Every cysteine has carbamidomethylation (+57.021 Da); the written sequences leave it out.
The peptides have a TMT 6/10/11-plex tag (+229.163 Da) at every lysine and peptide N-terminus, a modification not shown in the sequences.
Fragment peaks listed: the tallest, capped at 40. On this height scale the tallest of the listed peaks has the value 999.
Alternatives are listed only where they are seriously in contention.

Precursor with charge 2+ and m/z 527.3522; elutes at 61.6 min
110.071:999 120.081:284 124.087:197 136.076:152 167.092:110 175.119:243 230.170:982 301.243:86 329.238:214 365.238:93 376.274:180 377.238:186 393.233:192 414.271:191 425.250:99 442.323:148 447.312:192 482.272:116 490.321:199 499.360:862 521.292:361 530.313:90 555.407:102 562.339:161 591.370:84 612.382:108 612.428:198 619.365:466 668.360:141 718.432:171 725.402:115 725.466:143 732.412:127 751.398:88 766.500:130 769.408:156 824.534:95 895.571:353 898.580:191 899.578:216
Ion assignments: 175.119 [y1]; 230.170 [intact tag]; 301.243 [a1]; 329.238 [b1]; 425.250 [y4-17]; 442.323 [b2]; 482.272 [y5-17]; 555.407 [b3]; 612.382 [y6]; 612.428 [b4]; 725.466 [y7]; 766.500 [b6]
Sequence: VILGPGLR [99%]
Modifications: only the fixed ones
Molecular formula: C46[13C]4H89N12[15N]O11
Theoretical neutral mass: 1052.6909 Da
Source protein: Exosome complex component RRP40 (Rrp40, Q8IPX7)
Observed mass: 1052.690 Da

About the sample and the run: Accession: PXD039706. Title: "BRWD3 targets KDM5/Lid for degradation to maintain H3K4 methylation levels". Sample from Drosophila melanogaster. Sample conditions: material: embryos; time: 18-24 h after egg laying; extract: anti-HA immunoprecipitation; mixed conditions: BRWD3-HA IP and Oregon-R control IP, 3 replicates each. The protein sample was treated with trypsin for digestion. Acquired on Orbitrap Fusion with HCD.